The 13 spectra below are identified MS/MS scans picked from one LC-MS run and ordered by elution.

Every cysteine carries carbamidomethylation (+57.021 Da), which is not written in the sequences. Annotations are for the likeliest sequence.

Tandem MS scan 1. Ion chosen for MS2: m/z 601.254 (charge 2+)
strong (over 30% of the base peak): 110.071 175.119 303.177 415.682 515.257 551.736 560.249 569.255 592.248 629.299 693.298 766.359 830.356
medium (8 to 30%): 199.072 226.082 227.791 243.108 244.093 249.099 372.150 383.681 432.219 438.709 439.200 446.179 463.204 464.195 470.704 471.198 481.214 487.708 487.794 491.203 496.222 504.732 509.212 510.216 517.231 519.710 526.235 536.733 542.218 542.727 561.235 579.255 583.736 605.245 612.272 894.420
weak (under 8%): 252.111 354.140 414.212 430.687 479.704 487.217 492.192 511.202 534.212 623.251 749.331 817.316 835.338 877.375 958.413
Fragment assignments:
- 175.119: y1
- 303.177: y2
- 432.219: y3
- 579.255: y4
- 693.298: y5
- 830.356: y6
- 415.682: y6²⁺
- 958.413: y7
- 536.733: y8²⁺
- 244.093: b2
- 372.150: b3
- 509.212: b4
- 623.251: b5
- 414.212: y3-H2O
- 515.257: y4-CH4SO
- 629.299: y5-CH4SO
- 766.359: y6-CH4SO
- 383.681: y6-CH4SO²⁺
- 894.420: y7-CH4SO
- 470.704: y7-H2O²⁺
- 471.198: y7-NH3²⁺
- 504.732: y8-CH4SO²⁺
- 226.082: b2-H2O
- 354.140: b3-H2O
- 491.203: b4-H2O
- 605.245: b5-H2O
- 481.214: a4
- 569.255: prec-CH4SO²⁺
- 592.248: prec-H2O²⁺
- 243.108: internal NQ
- 252.111: internal HN
- 110.071: imm H
Hits:
#1 ENQHNM(ox)EQR - almost certain
Monoisotopic mass: 1200.4942 Da
Species: Mus musculus
Order taken from the database: none

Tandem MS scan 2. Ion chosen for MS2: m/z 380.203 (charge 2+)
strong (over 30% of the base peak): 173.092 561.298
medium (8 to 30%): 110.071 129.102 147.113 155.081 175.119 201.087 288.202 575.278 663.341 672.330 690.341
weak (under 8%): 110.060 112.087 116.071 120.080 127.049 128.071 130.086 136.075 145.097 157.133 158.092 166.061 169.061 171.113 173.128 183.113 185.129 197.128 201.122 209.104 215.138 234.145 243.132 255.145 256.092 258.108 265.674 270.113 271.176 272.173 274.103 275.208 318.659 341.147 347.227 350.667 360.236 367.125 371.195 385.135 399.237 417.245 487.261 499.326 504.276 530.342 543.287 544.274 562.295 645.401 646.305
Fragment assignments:
- 175.119: y1
- 272.173: y2
- 575.278: y5
- 646.305: y6
- 185.129: b2
- 158.092: y1-NH3
- 255.145: y2-NH3
- 157.133: a2
- 371.195: prec-H2O²⁺
- 112.087: imm R-NH3
Hits:
#1 LASSEPR - highly likely
Monoisotopic mass: 758.3923 Da
Order taken from the database: S3-E5

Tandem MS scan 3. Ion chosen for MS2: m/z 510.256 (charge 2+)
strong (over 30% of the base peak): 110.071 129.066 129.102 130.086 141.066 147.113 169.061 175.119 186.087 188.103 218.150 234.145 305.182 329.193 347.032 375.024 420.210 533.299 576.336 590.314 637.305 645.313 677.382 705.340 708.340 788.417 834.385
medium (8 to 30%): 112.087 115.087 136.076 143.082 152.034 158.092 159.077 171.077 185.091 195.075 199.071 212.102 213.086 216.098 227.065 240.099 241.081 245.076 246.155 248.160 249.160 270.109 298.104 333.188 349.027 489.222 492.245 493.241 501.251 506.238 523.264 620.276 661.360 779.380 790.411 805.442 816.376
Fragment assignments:
- 175.119: y1
- 333.188: y3
- 533.299: y5
- 661.360: y6
- 790.411: y7
- 158.092: y1-NH3
- 212.102: b2-H2O
- 213.086: b2-NH3
- 501.251: prec-H2O²⁺
- 112.087: imm R-NH3
Hits:
#1 QTEQSIASR - highly likely
Monoisotopic mass: 1018.5043 Da
Species: Mus musculus
Order taken from the database: Q1-T2, S5-I6, A7-S8

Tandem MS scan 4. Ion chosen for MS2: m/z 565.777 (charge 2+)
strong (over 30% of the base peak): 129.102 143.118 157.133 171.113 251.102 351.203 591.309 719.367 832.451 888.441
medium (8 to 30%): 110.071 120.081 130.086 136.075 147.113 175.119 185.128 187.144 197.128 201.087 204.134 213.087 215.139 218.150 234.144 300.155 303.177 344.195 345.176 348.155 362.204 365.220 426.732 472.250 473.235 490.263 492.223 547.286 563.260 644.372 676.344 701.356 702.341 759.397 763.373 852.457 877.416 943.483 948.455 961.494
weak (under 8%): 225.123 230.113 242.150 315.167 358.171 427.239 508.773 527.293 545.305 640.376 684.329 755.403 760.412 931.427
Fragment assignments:
- 147.113: y1
- 218.150: y2
- 527.293: y5
- 640.376: y6
- 755.403: y7
- 852.457: y8
- 426.732: y8²⁺
- 129.102: y1-H2O
- 130.086: y1-NH3
- 251.102: a2
- 348.155: a3
- 110.071: imm H
- 136.075: imm Y
Hits:
#1 DYPDIHTAAK - highly likely
Monoisotopic mass: 1129.5404 Da
Species: Mus musculus
Order taken from the database: D1-Y2, H6-A8
Likely also present: LKEDVLEQR [z=2] - y1 175.119, y2 303.177, y4 545.305, y5 644.372, y6 759.397, y7 888.441

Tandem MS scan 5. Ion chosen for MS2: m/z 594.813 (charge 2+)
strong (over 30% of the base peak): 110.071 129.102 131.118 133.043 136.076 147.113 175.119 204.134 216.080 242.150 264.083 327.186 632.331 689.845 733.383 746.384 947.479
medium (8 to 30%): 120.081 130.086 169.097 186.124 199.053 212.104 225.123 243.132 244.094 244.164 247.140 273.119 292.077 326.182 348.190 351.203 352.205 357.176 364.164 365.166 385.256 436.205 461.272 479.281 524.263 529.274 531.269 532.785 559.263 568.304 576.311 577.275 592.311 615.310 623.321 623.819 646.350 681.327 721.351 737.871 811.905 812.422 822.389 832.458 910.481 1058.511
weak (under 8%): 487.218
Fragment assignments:
- 147.113: y1
- 348.190: y3
- 461.272: y4
- 646.350: y6
- 733.383: y7
- 832.458: y8
- 947.479: y9
- 242.150: b2
- 357.176: b3
- 129.102: y1-H2O
- 130.086: y1-NH3
- 1058.511: y10-NH3
- 529.274: y10-H2O²⁺
- 225.123: b2-NH3
Hits:
#1 LQDVSGQLNSK - almost certain
Monoisotopic mass: 1187.6146 Da
Species: Mus musculus
Order taken from the database: L1-Q2, G6-Q7, N9-S10

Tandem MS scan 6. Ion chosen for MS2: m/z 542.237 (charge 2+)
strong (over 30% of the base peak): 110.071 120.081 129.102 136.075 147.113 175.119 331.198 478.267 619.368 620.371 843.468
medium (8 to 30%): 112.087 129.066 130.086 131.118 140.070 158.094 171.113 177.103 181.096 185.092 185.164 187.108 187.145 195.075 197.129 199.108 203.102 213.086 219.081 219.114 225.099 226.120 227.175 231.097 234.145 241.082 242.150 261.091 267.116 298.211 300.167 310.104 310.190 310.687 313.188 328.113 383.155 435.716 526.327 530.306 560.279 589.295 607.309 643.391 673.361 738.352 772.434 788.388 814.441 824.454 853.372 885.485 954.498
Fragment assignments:
- 147.113: y1
- 234.145: y2
- 331.198: y3
- 478.267: y4
- 607.309: y5
- 738.352: y6
- 853.372: y7
- 231.097: b2
- 129.102: y1-H2O
- 130.086: y1-NH3
- 313.188: y3-H2O
- 589.295: y5-H2O
- 213.086: b2-H2O
- 328.113: b3-H2O
- 203.102: a2
- 120.081: imm F
Hits:
#1 ETDMEFPSK - almost certain
Monoisotopic mass: 1082.4590 Da
Species: Mus musculus
Order taken from the database: E1-T2

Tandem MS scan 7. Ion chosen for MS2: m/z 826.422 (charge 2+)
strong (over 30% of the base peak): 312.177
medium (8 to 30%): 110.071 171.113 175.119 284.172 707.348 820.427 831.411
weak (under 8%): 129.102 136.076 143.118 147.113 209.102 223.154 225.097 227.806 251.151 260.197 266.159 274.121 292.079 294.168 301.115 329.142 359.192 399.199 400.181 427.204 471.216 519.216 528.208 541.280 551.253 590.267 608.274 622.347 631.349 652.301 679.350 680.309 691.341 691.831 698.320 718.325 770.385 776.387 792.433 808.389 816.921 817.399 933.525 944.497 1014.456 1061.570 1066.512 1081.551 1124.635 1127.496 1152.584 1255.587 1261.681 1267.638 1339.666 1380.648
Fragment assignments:
- 147.113: y1
- 260.197: y2
- 1124.635: y11
- 1261.681: y12
- 631.349: y12²⁺
- 292.079: b2
- 528.208: b4
- 1014.456: b10
- 1255.587: b12
- 129.102: y1-H2O
- 622.347: y12-H2O²⁺
- 110.071: imm H
Hits:
#1 CMVHSAGGTLIQHLK - highly likely
Monoisotopic mass: 1650.8334 Da
Species: Mus musculus
Order taken from the database: C1-M2, S5-L10, I11-Q12

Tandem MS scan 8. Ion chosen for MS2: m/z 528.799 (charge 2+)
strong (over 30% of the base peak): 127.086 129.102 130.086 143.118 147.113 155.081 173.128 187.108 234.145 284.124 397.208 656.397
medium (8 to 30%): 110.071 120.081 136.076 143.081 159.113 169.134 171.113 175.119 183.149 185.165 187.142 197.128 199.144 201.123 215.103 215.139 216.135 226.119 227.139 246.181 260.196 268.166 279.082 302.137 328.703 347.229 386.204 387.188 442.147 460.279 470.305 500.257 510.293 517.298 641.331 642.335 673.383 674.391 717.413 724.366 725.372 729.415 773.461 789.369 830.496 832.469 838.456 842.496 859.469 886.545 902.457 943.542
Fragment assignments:
- 147.113: y1
- 260.196: y2
- 460.279: y4
- 656.397: y6
- 328.703: y6²⁺
- 842.496: y8
- 215.103: b2
- 302.137: b3
- 129.102: y1-H2O
- 130.086: y1-NH3
- 284.124: b3-H2O
- 187.108: a2
- 397.208: internal PVAE
Hits:
#1 DVSVPVAEIK - almost certain
Monoisotopic mass: 1055.5863 Da
Species: Mus musculus
Order taken from the database: D1-V2, P5-V6, A7-E8
Likely also present: GPLM(ox)MYISK [z=2] - b2 155.081, y2 234.145, b3 268.166, y3 347.229, y4 510.293, y5 641.331

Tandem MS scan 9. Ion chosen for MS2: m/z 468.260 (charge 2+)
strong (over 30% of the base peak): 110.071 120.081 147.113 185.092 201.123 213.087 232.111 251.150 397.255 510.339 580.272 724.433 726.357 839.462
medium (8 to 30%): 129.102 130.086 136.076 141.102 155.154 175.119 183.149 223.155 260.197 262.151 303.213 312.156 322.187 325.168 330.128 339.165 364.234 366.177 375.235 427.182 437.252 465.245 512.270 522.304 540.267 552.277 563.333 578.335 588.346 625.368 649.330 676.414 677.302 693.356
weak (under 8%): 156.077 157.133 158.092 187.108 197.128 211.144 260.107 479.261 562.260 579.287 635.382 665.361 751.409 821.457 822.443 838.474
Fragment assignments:
- 175.119: y1
- 322.187: y2
- 563.333: y5
- 676.414: y6
- 260.107: b2
- 158.092: y1-NH3
- 232.111: a2
- 120.081: imm F
Hits:
#1 CVLALGFR - highly likely
Monoisotopic mass: 934.5059 Da
Species: Mus musculus
Order taken from the database: C1-V2, A4-G6

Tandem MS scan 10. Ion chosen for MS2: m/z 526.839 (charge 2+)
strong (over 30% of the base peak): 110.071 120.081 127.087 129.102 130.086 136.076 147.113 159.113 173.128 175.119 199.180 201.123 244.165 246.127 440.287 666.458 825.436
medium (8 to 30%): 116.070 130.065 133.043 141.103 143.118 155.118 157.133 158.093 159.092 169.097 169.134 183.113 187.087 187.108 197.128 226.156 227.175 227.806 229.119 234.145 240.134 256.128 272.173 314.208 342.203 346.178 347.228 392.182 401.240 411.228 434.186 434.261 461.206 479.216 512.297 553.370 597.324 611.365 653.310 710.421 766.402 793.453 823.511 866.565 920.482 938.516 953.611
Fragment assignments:
- 147.113: y1
- 244.165: y2
- 440.287: y4
- 553.370: y5
- 666.458: y6
- 866.565: y8
- 953.611: y9
- 187.108: b2
- 129.102: y1-H2O
- 130.086: y1-NH3
- 226.156: y2-H2O
- 169.097: b2-H2O
- 256.128: b3-H2O
- 159.113: a2
- 314.208: internal SLL
- 401.240: internal SSLL
Hits:
#1 VSSLLLPVPK - almost certain
Monoisotopic mass: 1051.6641 Da
Species: Mus musculus
Order taken from the database: S3-L4, P7-V8

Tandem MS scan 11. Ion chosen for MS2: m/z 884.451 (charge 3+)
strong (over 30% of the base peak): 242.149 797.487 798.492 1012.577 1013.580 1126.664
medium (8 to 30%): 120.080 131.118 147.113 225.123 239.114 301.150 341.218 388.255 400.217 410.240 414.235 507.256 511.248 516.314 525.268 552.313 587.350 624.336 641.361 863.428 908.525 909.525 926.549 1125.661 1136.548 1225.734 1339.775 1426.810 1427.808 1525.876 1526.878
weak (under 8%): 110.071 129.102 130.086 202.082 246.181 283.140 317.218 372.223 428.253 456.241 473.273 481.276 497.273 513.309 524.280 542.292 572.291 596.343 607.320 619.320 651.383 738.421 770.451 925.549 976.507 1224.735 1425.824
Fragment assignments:
- 147.113: y1
- 863.428: y7
- 976.507: y8
- 1136.548: y9
- 239.114: b2
- 572.291: b5
- 456.241: b8²⁺
- 129.102: y1-H2O
- 130.086: y1-NH3
- 619.320: b12-H2O²⁺
- 110.071: imm H
- 120.080: imm F
Hits:
#1 THPVHPELVSGTFLCLDCQTVIK - highly likely
Monoisotopic mass: 2650.3247 Da
Species: Mus musculus
Order taken from the database: T1-H2, P3-H5, P6-L8, V9-L14, D17-I22
Likely also present: LQVSNVLSQPLAQAAVK [z=2] - b2 242.149, y2 246.181, y3 317.218, b3 341.218, y4 388.255, b4 428.253, y5 516.314, b5 542.292, y6 587.350, b6 641.361, y8 797.487, y9 925.549, y10 1012.577, y11 1125.661, y12 1224.735

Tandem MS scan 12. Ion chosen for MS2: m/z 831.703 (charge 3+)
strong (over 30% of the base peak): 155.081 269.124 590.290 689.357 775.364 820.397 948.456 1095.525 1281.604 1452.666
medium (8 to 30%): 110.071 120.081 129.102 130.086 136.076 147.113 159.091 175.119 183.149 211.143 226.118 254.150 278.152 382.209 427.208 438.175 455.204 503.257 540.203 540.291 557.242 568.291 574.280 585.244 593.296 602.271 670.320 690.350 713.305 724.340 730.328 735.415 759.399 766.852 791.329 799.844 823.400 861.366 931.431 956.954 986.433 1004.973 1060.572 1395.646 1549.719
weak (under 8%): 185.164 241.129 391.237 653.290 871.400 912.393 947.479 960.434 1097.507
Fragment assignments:
- 147.113: y1
- 278.152: y2
- 391.237: y3
- 593.296: y5
- 724.340: y6
- 871.400: y7
- 986.433: y8
- 799.844: y14²⁺
- 912.393: y17²⁺
- 557.242: b5
- 670.320: b6
- 129.102: y1-H2O
- 130.086: y1-NH3
- 427.208: y7-H2O²⁺
- 791.329: y14-NH3²⁺
- 960.434: y18-NH3²⁺
- 540.203: b5-NH3
- 653.290: b6-NH3
- 120.081: imm F
Hits:
#1 QENQGLPGAPGNSEQDFMSDLMK - highly likely
Monoisotopic mass: 2492.0948 Da
Species: Mus musculus
Order taken from the database: Q1-G5, P7-A9, P10-Q15, S19-D20

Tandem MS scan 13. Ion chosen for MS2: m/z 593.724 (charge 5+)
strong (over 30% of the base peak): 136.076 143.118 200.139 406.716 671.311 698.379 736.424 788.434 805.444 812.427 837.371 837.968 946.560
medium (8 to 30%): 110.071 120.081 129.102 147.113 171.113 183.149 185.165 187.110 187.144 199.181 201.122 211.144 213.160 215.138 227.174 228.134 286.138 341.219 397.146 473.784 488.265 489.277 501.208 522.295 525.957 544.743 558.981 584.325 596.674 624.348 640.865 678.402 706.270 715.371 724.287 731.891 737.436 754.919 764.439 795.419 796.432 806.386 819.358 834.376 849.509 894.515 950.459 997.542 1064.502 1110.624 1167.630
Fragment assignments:
- 489.277: y4
- 715.371: y6
- 812.427: y7
- 406.716: y7²⁺
- 997.542: y9
- 1110.624: y10
- 624.348: y11²⁺
- 731.891: y13²⁺
- 488.265: y13³⁺
- 788.434: y14²⁺
- 525.957: y14³⁺
- 837.968: y15²⁺
- 558.981: y15³⁺
- 894.515: y16²⁺
- 596.674: y16³⁺
- 397.146: b4
- 724.287: b7
- 837.371: b8
- 950.459: b9
- 1064.502: b10
- 706.270: b7-H2O
- 819.358: b8-H2O
- 341.219: internal LIN
- 110.071: imm H
Hits:
#1 DSGHPETLINLIVLSQHLGKPPEVTNR - almost certain
Monoisotopic mass: 2963.5829 Da
Species: Mus musculus
Order taken from the database: D1-H4, P5-T7, S15-Q16, G19-K20, P22-E23, V24-R27

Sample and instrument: Source organism: Mus musculus. The protein sample was treated with trypsin for digestion. Instrument: Orbitrap Exploris 480, HCD.